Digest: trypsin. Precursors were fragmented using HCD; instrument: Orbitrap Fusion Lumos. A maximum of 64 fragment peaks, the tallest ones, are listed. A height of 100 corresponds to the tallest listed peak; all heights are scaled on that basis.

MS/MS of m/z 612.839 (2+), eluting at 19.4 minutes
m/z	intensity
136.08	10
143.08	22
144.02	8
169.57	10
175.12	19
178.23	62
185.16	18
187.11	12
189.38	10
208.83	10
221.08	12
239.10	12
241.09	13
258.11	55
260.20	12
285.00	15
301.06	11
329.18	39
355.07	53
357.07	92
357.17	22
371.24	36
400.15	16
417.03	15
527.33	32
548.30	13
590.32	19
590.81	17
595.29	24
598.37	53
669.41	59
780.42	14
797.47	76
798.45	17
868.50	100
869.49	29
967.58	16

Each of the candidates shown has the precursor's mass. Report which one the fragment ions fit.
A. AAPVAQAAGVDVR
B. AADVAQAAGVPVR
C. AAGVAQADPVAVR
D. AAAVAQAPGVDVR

Option B.

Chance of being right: 99%
Peak labels: b2 = 143.08 | y1 = 175.12 | b3 = 258.11 | y3 = 371.24 | y5 = 527.33 | y6 = 598.37 | y7 = 669.41 | y8 = 797.47 | y9 = 868.50 | y10 = 967.58